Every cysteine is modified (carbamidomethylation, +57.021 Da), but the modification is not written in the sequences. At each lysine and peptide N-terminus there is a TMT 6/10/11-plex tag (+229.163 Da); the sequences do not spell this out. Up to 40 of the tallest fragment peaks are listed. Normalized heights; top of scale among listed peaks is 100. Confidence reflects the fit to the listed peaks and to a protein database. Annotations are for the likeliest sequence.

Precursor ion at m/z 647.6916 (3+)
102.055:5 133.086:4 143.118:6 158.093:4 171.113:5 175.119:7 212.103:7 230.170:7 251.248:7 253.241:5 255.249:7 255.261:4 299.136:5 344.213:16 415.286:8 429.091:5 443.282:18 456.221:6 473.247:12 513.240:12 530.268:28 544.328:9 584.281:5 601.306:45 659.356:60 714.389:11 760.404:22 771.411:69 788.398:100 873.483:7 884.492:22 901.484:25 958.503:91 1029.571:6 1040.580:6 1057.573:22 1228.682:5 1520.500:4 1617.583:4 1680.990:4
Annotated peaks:
| m/z | ion |
|---|---|
| 175.119 | y1 |
| 473.247 | y4 |
| 530.268 | y5 |
| 601.306 | y6 |
| 714.389 | y7 |
| 771.411 | y8 |
| 884.492 | y9 |
| 1040.580 | y11 |
| 344.213 | b1 |
| 443.282 | b2 |
| 544.328 | b3 |
| 659.356 | b4 |
| 788.398 | b5 |
| 901.484 | b6 |
| 958.503 | b7 |
| 1057.573 | b8 |
| 158.093 | y1-NH3 |
| 456.221 | y4-NH3 |
| 513.240 | y5-NH3 |
| 584.281 | y6-NH3 |
| 415.286 | a2 |
| 760.404 | a5 |
| 873.483 | a6 |
| 1029.571 | a8 |
| 143.118 | internal IG-CO |
| 171.113 | internal IG |
| 212.103 | internal PN |
| 299.136 | internal PNS |
| 102.055 | imm E |
| 230.170 | intact tag |
Likeliest peptide: NVTDEIGVLGIAGPNSR
Posterior probability: 99%
Precursor error: -0.0 ppm
Share of listed intensity explained: 93%
Bonds covered: 14 of 16
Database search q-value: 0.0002
Residues the ladder does not order: P14-S16

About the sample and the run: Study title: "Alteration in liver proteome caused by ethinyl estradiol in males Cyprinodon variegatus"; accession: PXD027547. Derived from Cyprinodon variegatus. Conditions of this sample: run type: fraction series; material: liver; sex: male; TMT mix: 5 ethinyl estradiol 100 ng/L pools and 5 solvent control (DMSO) pools; time: 7 days exposure. The digest was prepared with trypsin. Data acquired on LTQ Orbitrap Elite.